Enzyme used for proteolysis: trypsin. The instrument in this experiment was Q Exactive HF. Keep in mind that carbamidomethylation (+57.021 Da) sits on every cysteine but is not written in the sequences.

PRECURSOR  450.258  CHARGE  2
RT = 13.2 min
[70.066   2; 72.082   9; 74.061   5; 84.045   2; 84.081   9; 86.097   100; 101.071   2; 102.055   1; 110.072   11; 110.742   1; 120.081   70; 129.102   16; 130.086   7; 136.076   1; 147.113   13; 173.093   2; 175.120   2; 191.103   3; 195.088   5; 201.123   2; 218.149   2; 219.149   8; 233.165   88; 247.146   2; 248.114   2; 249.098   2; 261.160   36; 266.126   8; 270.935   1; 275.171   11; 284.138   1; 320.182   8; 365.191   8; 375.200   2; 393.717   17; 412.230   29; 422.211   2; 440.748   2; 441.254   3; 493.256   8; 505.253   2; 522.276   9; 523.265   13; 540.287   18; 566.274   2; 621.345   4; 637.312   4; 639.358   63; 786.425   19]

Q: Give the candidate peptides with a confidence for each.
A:
  LFVQHGAK (prob. 99%)

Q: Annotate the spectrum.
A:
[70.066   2 unassigned; 72.082   9 immonium V; 74.061   5 unassigned; 84.045   2 immonium Q-NH3; 84.081   9 immonium K-NH3; 86.097   100 immonium L/I; 101.071   2 immonium Q; 102.055   1 unassigned; 110.072   11 immonium H; 110.742   1 unassigned; 120.081   70 immonium F; 129.102   16 y1-H2O; 130.086   7 y1-NH3; 136.076   1 unassigned; 147.113   13 y1; 173.093   2 unassigned; 175.120   2 unassigned; 191.103   3 unassigned; 195.088   5 int HG; 201.123   2 y2-NH3; 218.149   2 y2; 219.149   8 int FV-CO; 233.165   88 a2; 247.146   2 int FV; 248.114   2 unassigned; 249.098   2 unassigned; 261.160   36 b2; 266.126   8 int QH; 270.935   1 unassigned; 275.171   11 y3; 284.138   1 unassigned; 320.182   8 y6++; 365.191   8 int VQH; 375.200   2 int FVQ; 393.717   17 y7++; 412.230   29 y4; 422.211   2 unassigned; 440.748   2 unassigned; 441.254   3 prec-H2O++; 493.256   8 unassigned; 505.253   2 unassigned; 522.276   9 unassigned; 523.265   13 y5-NH3; 540.287   18 y5; 566.274   2 unassigned; 621.345   4 unassigned; 637.312   4 unassigned; 639.358   63 y6; 786.425   19 y7]

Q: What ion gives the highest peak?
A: The peak at m/z 86.097 comes from immonium L/I, that is, the immonium ion of leucine or isoleucine.